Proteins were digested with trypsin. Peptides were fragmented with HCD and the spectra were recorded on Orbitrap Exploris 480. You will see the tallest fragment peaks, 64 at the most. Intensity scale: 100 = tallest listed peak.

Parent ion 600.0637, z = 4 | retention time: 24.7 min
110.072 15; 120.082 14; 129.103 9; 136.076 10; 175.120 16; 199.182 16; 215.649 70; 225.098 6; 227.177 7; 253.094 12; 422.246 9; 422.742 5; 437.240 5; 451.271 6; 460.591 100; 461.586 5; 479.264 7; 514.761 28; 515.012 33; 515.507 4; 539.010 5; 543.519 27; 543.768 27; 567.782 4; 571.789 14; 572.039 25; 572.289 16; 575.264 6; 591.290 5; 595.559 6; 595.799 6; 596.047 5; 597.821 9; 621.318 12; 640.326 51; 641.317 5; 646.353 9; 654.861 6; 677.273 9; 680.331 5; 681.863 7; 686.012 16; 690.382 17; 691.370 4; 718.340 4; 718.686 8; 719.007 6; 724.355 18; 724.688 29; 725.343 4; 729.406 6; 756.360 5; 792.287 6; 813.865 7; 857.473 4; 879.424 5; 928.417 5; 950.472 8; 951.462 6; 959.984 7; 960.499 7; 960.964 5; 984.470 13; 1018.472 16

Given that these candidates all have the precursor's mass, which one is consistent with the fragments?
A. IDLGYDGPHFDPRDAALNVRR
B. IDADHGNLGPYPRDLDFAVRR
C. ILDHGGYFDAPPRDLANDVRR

It is C, ILDHGGYFDAPPRDLANDVRR. Series b and y, matched ions: 4 for A, 3 for B and 15 for C.

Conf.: confident
Interpreted peaks: y12+++ (460.591), y3++ (215.649), y17+++ (640.326), y18++++ M+1 (515.012), y19+++ M+1 (724.688), y18++++ (514.761), y19++++ M+1 (543.768), y19++++ (543.519), y20++++ M+1 (572.039), y19+++ (724.355), y12++ (690.382), a2 (199.182), y1 (175.120), y18+++ (686.012), b9 (1018.472), y20++++ M+2 (572.289), imm(H) (110.072), y20++++ (571.789), imm(F) (120.082), b18++ (984.470), internal DH (253.094), y16+++ (621.318), imm(Y) (136.076), y7++ (422.246), y11-NH3++ (646.353), y10-NH3++ (597.821), y12-NH3++ (681.863), y17++ (959.984), b2 (227.177), b4 (479.264), y17-NH3++ (951.462), y11++ (654.861), precursor-H2O++++ (595.559), a4 (451.271), precursor-NH3++++ (595.799), internal DH-CO (225.098), precursor-NH3++++ M+1 (596.047)